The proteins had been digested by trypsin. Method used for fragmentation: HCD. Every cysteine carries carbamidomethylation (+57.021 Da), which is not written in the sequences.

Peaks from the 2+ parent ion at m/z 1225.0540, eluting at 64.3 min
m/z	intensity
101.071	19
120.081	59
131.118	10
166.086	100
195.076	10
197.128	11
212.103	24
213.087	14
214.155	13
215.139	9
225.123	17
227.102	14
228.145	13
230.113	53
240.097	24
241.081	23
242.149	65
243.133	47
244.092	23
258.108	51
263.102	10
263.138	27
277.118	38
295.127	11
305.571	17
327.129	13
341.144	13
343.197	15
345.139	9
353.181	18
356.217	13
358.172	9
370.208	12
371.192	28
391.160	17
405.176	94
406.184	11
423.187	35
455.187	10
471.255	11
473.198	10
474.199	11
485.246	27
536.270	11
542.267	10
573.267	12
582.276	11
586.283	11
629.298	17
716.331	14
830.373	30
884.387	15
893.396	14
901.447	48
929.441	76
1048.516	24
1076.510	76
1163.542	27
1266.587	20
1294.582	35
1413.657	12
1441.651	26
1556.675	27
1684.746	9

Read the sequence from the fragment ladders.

A neutral mass of 2448.093 Da follows from the precursor at m/z 1225.0540 with charge 2+.

With water plus a proton (19.018) as the starting point, the y ladder from the C-terminus reads:
y1 166.086: +147.068 = F
y2 295.127: +129.041 = E
y3 423.187: +128.060 = Q
y4 536.270: +113.083 = L/I
Between the last y ion and the whole peptide (MH+): 1912.83 = unidentified residues

Take a proton (1.007) as the start and read the b series from the N-terminus:
b2 228.145: +227.138 = possibly A + R, or L/I + N, or Q + V (order not shown)
b ion 485.246: +257.101 = possibly A + W, or C(+57.02) + P, or E + Q (order not shown)
b ion 542.267: +57.021 = G
b ion 629.298: +87.031 = S
b ion 716.331: +87.033 = S
b ion 830.373: +114.042 = N
b ion 929.441: +99.068 = V
b ion 1076.510: +147.069 = F
b ion 1163.542: +87.032 = S
b ion 1294.582: +131.040 = M
b ion 1441.651: +147.069 = F
b ion 1556.675: +115.024 = D
b ion 1684.746: +128.071 = Q

From b 1684.746, y 536.270 and the neutral mass: 229.09 = possibly Q + T (order not shown)

What the steps support is [227.138 Da][257.101 Da]GSSNVFSMFDQ[229.09 Da]LQEF; they leave the rest open. Mass does not tell L from I, so L stands for either.

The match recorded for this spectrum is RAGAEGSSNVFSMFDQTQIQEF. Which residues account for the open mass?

227.138: RA, 227.138 by calculation
257.101: GAE, 257.101 by calculation
229.09: TQ, 229.106 by calculation
The whole peptide comes to 2448.102 Da, against 2448.093 measured.

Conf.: 0.99
Identified fragments:
101.071,Q immonium
120.081,F immonium
166.086,y1
212.103,internal QT-18
214.155,internal QI-28
228.145,b2
230.113,internal QT
240.097,internal QE-18
242.149,internal QI
244.092,internal DQ
258.108,internal QE
263.102,internal FD
277.118,y2-18
295.127,y2
327.129,internal DQT-18
343.197,internal TQI
345.139,internal DQT
353.181,internal IQE-18
358.172,internal QTQ
370.208,internal QIQ
371.192,internal IQE
391.160,internal FDQ
405.176,y3-18
423.187,y3
471.255,internal QTQI
473.198,internal DQTQ
485.246,b5
536.270,y4
542.267,b6
573.267,b12-18^2
582.276,b12^2
629.298,b7
716.331,b8
830.373,b9
884.387,b17-18^2
893.396,b17^2
901.447,a10
929.441,b10
1048.516,a11
1076.510,b11
1163.542,b12
1266.587,a13
1294.582,b13
1413.657,a14
1441.651,b14
1556.675,b15
1684.746,b16